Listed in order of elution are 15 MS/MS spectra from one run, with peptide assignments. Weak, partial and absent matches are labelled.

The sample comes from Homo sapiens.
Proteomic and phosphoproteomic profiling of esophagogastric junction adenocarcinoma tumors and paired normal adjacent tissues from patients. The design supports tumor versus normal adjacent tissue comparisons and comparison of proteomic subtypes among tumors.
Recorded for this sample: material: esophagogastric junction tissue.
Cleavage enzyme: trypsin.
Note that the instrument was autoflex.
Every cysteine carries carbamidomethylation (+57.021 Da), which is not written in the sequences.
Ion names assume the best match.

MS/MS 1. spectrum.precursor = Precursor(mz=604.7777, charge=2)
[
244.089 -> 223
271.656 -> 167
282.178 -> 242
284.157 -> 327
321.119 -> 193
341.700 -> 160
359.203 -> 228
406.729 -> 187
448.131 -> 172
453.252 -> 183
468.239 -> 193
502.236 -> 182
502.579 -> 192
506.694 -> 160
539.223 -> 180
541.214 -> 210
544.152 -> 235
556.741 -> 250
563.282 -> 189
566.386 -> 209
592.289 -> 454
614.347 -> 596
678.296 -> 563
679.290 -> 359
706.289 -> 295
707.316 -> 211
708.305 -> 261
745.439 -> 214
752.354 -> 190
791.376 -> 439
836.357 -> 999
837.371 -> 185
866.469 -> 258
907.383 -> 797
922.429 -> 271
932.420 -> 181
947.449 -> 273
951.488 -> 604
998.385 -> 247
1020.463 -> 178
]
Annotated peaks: 592.289 [y5+], 707.316 [y6+ +D], 836.357 [y7+ +E], 907.383 [y8+ +A], 1020.463 [y9+ +L], 502.236 [y9-NH3++], 284.157 [b3-H2O+]
First choice: TSLAEDSCLGR
Estimated confidence: very high, 99%
Alternative assignments: -
Calculated monoisotopic mass: 1207.5503 Da
Protein match: Nuclear factor of activated T-cells, cytoplasmic 2 (NFATC2, Q13469)

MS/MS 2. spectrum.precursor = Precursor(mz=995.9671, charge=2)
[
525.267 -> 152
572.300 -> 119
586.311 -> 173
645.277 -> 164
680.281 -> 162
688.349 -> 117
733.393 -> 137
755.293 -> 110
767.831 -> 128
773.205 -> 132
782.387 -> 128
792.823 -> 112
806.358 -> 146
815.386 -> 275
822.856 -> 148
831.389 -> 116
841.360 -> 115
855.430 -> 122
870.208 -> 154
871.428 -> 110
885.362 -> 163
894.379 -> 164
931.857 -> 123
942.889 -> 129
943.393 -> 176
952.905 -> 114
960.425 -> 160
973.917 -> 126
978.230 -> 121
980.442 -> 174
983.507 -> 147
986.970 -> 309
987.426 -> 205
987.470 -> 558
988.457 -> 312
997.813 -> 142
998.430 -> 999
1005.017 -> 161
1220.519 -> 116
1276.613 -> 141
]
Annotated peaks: 586.311 [y5+], 733.393 [y6+ +F], 782.387 [y15++], 841.360 [b9-H2O+], 986.970 [prec-H2O++], 987.470 [prec-NH3++]
First choice: SPENTGSSVAVDNFPQVDK
Estimated confidence: low, 60%
Alternative assignments: -

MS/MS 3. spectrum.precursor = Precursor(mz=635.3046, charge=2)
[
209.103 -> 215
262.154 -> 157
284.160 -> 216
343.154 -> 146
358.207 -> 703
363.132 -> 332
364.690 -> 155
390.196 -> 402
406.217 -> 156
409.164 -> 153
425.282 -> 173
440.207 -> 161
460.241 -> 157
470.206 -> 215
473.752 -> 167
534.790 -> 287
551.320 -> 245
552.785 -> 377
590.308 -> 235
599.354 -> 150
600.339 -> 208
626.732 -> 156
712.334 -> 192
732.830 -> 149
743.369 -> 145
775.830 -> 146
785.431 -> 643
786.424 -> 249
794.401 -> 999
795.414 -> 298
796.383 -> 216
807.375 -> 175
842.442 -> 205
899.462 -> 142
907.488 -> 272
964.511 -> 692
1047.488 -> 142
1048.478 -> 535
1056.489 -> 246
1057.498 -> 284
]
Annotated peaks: 390.196 [y4+], 590.308 [y6+ +SL], 794.401 [y8+ +GF], 907.488 [y9+ +L], 964.511 [y10+ +G], 363.132 [b4+], 473.752 [y10-H2O++], 552.785 [y12-H2O++], 1048.478 [b11-H2O+]
First choice: M[Oxidation]SAGLGFSLEGGK
Estimated confidence: high, 90%
Alternative assignments: -
Calculated monoisotopic mass: 1268.6071 Da
Protein match: Pro-interleukin-16 (IL16, Q14005)

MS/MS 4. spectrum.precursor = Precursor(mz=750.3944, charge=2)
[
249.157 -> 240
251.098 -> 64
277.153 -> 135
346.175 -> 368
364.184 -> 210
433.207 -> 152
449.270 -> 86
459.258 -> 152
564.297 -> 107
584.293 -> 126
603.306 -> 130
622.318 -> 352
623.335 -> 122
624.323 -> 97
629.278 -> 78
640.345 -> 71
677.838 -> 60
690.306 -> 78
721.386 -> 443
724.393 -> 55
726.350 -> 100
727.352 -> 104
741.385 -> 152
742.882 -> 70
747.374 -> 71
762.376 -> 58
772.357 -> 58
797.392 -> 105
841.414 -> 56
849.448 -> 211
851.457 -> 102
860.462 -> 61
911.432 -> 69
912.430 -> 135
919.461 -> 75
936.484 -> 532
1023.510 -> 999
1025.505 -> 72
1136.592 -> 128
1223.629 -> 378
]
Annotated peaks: 622.318 [y6+], 721.386 [y7+ +V], 849.448 [y8+ +Q], 936.484 [y9+ +S], 1023.510 [y10+ +S], 1136.592 [y11+ +I], 1223.629 [y12+ +S], 277.153 [b2+ +LY], 364.184 [b3+ +S], 564.297 [b5+ +IS], 919.461 [y9-NH3+], 603.306 [y12-H2O++], 346.175 [b3-H2O+], 459.258 [b4-H2O+], 249.157 [a2+], 741.385 [prec-H2O++]
First choice: LYSISSQVSSAVMK
Estimated confidence: very high, 99%
Alternative assignments: -
Calculated monoisotopic mass: 1498.7701 Da
Protein match: Pro-interleukin-16 (IL16, Q14005)

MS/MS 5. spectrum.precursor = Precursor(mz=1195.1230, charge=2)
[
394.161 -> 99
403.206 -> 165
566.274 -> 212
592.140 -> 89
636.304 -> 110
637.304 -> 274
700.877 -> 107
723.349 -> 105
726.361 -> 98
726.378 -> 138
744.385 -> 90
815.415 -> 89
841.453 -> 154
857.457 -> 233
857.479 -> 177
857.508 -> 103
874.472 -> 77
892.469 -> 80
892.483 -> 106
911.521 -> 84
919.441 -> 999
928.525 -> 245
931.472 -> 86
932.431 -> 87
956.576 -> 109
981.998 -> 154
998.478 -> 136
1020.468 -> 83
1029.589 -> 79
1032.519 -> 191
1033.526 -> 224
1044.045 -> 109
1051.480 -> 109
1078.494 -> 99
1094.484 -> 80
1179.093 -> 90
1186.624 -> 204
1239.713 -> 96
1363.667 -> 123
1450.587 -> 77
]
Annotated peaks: 403.206 [y3+ +NNR], 566.274 [y4+ +Y], 637.304 [y5+ +A], 919.441 [y8+ +PNA], 1032.519 [y9+ +L], 744.385 [b7+], 857.479 [b8+ +I], 928.525 [b9+ +A], 726.378 [b7-H2O+], 1186.624 [prec-NH3++], 1033.526 [y9+ isotope]
First choice: VNLTTNTIAVTQTLPNAAYNNR
Estimated confidence: high, 90%
Alternative assignments: -
Calculated monoisotopic mass: 2388.2397 Da
Protein match: Olfactomedin-4 (OLFM4, Q6UX06)

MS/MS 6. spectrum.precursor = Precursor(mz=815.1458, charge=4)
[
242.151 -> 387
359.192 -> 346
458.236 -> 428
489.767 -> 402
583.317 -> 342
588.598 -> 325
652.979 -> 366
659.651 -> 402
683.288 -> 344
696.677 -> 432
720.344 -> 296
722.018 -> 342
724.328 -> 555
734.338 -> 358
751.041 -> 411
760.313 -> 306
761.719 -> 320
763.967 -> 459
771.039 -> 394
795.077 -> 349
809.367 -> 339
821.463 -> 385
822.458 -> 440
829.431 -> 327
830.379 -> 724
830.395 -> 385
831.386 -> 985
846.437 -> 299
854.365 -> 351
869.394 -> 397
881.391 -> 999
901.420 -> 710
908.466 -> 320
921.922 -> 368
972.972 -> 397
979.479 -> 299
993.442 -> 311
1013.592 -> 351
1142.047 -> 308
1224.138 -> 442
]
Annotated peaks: 830.395 [y8+], 901.420 [y9+ +A], 881.391 [b16++], 921.922 [b17-H2O++]
First choice: DHCVQHLPDGSVTVESVLLQAAAPSEDPGTK
Estimated confidence: low, 60%
Alternative assignments: -

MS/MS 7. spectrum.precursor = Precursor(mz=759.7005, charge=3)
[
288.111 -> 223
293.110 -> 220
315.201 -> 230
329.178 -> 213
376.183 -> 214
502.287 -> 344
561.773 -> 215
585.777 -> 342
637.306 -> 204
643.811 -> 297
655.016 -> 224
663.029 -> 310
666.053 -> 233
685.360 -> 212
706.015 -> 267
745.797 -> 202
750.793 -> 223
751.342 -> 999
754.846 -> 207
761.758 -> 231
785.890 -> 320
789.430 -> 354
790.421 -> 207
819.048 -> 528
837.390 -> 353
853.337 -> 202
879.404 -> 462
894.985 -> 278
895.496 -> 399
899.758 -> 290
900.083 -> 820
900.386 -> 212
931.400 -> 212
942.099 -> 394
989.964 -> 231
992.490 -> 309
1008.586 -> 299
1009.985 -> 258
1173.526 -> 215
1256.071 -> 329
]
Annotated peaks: 751.342 [y5+], 376.183 [y5++], 879.404 [y6+ +Q], 992.490 [y7+ +L]
First choice: YPQCLHMLELLQYEHFR
Estimated confidence: low, 60%
Alternative assignments: -

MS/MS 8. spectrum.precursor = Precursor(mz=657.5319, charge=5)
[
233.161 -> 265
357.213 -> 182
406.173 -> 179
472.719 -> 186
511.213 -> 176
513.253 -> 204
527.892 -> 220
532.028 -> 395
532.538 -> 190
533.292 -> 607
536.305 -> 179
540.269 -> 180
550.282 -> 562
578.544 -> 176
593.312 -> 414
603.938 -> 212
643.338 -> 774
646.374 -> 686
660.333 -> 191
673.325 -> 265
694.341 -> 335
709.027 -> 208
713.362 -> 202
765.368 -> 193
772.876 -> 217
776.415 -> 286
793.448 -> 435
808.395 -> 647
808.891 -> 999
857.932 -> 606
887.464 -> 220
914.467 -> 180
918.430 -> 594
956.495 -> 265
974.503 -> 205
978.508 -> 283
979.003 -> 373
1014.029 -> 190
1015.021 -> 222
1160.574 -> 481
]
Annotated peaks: 550.282 [y4+], 593.312 [y11++], 673.325 [y12++ +C], 772.876 [y14++ +QA], 808.395 [y15++ +A], 857.932 [y16++ +V], 914.467 [y17++ +L], 978.508 [y19++ +GA], 1014.029 [y20++ +A], 357.213 [b3+ +KDL], 643.338 [b6+ +SQA], 887.464 [b8+ +PF], 974.503 [b9+ +S], 1160.574 [b10+ +W], 956.495 [b9-H2O+], 776.415 [b15-H2O++], 808.891 [y15++ isotope], 979.003 [y19++ isotope]
First choice: KDLSQAPFSWPAGALVAQACHAATAALHTHR
Estimated confidence: high, 90%
Alternative assignments: -
Calculated monoisotopic mass: 3282.6469 Da
Protein match: Putative peptidyl-tRNA hydrolase PTRHD1 (PTRHD1, Q6GMV3)

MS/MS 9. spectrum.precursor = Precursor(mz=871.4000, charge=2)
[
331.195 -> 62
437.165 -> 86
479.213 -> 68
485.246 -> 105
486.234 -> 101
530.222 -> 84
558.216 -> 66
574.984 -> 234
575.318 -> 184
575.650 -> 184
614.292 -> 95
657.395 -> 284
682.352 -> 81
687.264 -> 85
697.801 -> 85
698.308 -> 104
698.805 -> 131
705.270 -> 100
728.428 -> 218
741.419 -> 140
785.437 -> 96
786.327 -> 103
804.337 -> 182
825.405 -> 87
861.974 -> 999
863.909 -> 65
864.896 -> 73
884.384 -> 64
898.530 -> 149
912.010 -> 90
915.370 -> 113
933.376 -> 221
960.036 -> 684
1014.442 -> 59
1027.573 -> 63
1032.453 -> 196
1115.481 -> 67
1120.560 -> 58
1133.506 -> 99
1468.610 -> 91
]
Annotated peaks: 884.384 [y7+], 697.801 [y11++], 485.246 [b4+], 614.292 [b5+ +E], 698.308 [y11++ isotope], 698.805 [y11++ 2nd isotope]
First choice: FSLHEMLNEMSEFK
Estimated confidence: high, 90%
Alternative assignments: -
Calculated monoisotopic mass: 1740.7851 Da
Protein match: AMP deaminase 3 (AMPD3, Q01432)
Likely co-fragmented peptide: EEGPYEVEVTYDGVPVPGSPFPLEAVAPTKPSK/4 at m/z 872.19, with 331.195 [y3+], 657.395 [y6+], 705.270 [b6+], 728.428 [y7+], 804.337 [b7+], 898.530 [y9+], 1027.573 [y10+], 1032.453 [b9+], 1133.506 [b10+], 1468.610 [b13+]

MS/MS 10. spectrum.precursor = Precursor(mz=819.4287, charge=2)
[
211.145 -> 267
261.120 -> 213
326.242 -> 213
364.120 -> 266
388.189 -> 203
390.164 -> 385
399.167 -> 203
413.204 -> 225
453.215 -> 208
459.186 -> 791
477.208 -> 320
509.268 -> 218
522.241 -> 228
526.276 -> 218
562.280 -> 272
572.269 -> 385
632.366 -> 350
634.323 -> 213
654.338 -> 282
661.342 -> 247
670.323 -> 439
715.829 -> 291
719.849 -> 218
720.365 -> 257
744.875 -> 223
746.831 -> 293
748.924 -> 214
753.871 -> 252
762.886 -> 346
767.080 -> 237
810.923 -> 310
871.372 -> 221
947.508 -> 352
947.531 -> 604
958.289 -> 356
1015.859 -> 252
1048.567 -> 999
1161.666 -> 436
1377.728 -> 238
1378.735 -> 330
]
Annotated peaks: 947.531 [y8+], 1048.567 [y9+ +T], 1161.666 [y10+ +I], 1377.728 [y12+ +ES], 762.886 [y13++ +M[Oxidation]], 390.164 [b3+ +LM[Oxidation]E], 477.208 [b4+ +S], 753.871 [y13-H2O++], 413.204 [b4-CH4SO+], 459.186 [b4-H2O+], 572.269 [b5-H2O+], 810.923 [prec-NH3++], 1378.735 [y12+ isotope]
First choice: LM[Oxidation]ESITDSLQMLIK
Estimated confidence: high, 90%
Alternative assignments: -
Calculated monoisotopic mass: 1636.8416 Da
Protein match: Synaptopodin-2 (SYNPO2, Q9UMS6)

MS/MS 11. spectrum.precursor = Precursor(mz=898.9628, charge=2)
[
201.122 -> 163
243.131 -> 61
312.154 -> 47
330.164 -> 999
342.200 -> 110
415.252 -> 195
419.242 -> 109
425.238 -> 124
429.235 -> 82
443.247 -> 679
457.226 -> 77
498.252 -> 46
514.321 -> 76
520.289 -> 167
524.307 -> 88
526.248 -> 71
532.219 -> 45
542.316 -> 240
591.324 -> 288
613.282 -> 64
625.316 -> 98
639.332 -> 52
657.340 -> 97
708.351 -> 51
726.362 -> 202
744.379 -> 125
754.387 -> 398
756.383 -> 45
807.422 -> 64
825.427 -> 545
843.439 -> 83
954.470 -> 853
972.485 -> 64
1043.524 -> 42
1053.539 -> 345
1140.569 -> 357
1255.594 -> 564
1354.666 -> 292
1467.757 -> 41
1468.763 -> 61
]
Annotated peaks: 1053.539 [y8+], 1140.569 [y9+ +S], 1354.666 [y11+ +DV], 1467.757 [y12+ +L], 243.131 [b2+ +EL], 330.164 [b3+ +S], 443.247 [b4+ +L], 657.340 [b6+ +DV], 744.379 [b7+ +S], 825.427 [y14-H2O++], 312.154 [b3-H2O+], 425.238 [b4-H2O+], 639.332 [b6-H2O+], 726.362 [b7-H2O+], 415.252 [a4+], 201.122 [LS internal], 1468.763 [y12+ isotope]
First choice: ELSLDVSICKSVQYR
Estimated confidence: moderate, 65%
Alternative assignments: ELSDLVSICKSVQYR (very low, 10%)
The order of two neighbouring residues is in doubt.

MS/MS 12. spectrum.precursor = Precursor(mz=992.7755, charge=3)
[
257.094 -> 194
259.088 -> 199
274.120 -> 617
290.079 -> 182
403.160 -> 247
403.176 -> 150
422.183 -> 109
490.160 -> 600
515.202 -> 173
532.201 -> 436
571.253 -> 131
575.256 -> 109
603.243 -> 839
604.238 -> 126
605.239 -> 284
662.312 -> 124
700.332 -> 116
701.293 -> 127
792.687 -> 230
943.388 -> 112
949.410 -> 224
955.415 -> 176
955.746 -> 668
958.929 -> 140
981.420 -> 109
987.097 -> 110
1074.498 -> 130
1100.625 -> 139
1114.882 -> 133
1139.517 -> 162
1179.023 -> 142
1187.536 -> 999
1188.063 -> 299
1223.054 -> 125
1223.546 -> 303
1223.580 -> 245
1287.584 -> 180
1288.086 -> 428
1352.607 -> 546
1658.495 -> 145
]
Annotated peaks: 422.183 [y3+ +SCR], 1074.498 [y18++], 1187.536 [y20++ +PE], 1223.054 [y21++ +A], 1287.584 [y22++ +E], 274.120 [b2+ +IC], 403.160 [b3+ +E], 532.201 [b4+ +E], 603.243 [b5+ +A], 943.388 [b8+ +PEN], 1179.023 [y20-NH3++], 987.097 [prec-NH3+++], 490.160 [CEEA internal], 571.253 [PENMV internal], 1223.546 [y21++ isotope], 1288.086 [y22++ isotope]
First choice: ICEEAPENMVQLLGELMNQSHMSCR
Estimated confidence: high, 90%
Alternative assignments: -
Calculated monoisotopic mass: 2975.3068 Da
Protein match: N-acetylgalactosamine kinase (GALK2, Q01415)

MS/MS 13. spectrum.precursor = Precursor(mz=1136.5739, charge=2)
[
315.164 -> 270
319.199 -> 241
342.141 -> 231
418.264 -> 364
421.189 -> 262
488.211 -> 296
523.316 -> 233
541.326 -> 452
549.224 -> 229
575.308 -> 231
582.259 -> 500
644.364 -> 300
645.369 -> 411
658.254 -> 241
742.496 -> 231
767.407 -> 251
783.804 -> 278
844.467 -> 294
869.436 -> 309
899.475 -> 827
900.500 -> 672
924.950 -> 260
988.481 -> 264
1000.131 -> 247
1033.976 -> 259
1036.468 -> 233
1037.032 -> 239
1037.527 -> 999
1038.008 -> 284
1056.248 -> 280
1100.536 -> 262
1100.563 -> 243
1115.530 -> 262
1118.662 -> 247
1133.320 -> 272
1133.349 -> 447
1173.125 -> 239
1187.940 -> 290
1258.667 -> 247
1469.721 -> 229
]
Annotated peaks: 319.199 [y3+ +ATK], 418.264 [y4+ +V], 644.364 [y6+ +PE], 899.475 [y9+ +GPT], 1469.721 [y13+], 315.164 [b4+], 541.326 [b6+ +IL], 523.316 [b6-H2O+]
First choice: TVGGILDFYM[Oxidation]FLGPTPEVATK
Estimated confidence: high, 90%
Alternative assignments: -
Calculated monoisotopic mass: 2271.1497 Da
Protein match: Sucrase-isomaltase, intestinal (SI, P14410)

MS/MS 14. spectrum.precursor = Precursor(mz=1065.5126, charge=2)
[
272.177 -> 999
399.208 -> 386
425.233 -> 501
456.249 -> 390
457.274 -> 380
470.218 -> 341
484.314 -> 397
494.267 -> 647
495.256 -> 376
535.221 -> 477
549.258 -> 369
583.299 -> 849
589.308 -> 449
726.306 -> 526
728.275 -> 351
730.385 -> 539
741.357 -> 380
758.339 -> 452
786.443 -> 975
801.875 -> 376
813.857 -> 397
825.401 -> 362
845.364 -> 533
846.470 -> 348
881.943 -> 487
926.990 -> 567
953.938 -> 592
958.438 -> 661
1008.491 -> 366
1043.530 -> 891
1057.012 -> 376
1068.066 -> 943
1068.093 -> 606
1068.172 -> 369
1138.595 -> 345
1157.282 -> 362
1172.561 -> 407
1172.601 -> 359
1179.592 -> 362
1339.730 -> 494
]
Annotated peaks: 272.177 [y2+ +PR], 1043.530 [y8+], 1172.561 [y9+ +E], 425.233 [b4+], 758.339 [b7+ +SMD], 958.438 [b9+ +VT], 494.267 [b5-H2O+], 1057.012 [prec-NH3++]
First choice: [Gln->pyro-Glu]-QLVTSMDVTETNVFFYPR
Estimated confidence: high, 90%
Alternative assignments: -
Calculated monoisotopic mass: 2129.0139 Da
Protein match: Protein transport protein Sec24C (SEC24C, P53992)

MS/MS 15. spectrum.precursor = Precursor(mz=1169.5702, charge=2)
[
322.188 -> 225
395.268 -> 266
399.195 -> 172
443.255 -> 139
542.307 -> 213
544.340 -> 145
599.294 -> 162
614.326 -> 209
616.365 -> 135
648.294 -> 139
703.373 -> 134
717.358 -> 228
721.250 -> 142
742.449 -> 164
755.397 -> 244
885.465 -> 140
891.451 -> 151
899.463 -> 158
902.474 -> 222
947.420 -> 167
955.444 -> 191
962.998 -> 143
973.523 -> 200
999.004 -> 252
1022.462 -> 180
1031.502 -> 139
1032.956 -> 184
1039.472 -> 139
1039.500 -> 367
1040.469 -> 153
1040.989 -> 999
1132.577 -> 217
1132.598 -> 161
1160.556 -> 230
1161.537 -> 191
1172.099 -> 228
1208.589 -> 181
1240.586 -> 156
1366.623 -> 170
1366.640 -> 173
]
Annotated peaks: 322.188 [y2+ +FR], 599.294 [y4+ +NY], 947.420 [y7+ +SCT], 955.444 [y16++], 1039.500 [y18++ +PA], 902.474 [b8+], 973.523 [b9+ +A], 1160.556 [prec-H2O++]
First choice: IFPALCTVAGTIFSCTNYFR
Estimated confidence: high, 90%
Alternative assignments: -
Calculated monoisotopic mass: 2337.1286 Da
Protein match: Choline/ethanolaminephosphotransferase 1 (CEPT1, Q9Y6K0)